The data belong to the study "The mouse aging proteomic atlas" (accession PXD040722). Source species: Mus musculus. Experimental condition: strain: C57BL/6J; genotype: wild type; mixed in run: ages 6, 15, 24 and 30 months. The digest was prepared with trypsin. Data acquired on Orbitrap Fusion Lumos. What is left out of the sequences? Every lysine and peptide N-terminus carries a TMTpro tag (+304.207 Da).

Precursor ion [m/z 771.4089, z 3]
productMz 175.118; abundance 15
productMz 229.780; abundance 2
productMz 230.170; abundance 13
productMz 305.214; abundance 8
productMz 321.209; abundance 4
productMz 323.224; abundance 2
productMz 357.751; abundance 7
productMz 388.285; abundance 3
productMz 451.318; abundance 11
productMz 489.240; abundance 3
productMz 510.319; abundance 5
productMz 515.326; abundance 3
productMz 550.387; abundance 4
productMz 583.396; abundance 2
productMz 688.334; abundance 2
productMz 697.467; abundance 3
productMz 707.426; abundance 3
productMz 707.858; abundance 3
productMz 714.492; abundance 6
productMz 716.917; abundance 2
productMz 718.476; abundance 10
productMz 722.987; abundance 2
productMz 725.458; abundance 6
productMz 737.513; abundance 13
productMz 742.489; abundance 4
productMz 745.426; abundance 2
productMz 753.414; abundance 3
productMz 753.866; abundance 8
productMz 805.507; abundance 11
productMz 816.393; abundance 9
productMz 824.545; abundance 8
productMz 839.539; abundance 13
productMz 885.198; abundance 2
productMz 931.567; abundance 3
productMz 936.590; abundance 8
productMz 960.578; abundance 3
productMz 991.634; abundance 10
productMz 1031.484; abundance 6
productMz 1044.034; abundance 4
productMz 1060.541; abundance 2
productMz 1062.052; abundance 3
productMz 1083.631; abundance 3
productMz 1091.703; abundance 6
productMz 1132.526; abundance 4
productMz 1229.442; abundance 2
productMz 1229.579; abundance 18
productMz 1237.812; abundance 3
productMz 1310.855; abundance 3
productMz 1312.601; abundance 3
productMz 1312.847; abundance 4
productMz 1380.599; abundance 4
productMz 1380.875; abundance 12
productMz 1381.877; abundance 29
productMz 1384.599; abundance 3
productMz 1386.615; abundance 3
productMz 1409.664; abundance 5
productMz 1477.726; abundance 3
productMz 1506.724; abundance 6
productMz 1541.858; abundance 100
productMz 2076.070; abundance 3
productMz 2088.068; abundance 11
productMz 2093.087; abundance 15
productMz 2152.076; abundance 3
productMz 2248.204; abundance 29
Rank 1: RAPLPPM[+15.9949]PTSQGAAQGQER
Estimated probability: 99%
Runners-up: nothing close
Calculated mass: 2311.2028 Da; Matched intensity: 24%; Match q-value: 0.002; Protein match: Cordon-bleu protein-like 1 (Cobll1, Q3UMF0); Taxon: Mus musculus
Peaks accounted for:
ion	m/z
y1	175.118
intact tag	305.214
y4	489.240
b2-NH3	515.326
y6	688.334
a4	714.492
b4-NH3	725.458
b4	742.489
y8	816.393
b5	839.539
b6	936.590
y10	1031.484
b18-H2O(2+)	1060.541
b7	1083.631
y11	1132.526
y12	1229.579
y14-CH4SO	1409.664
y15-CH4SO	1506.724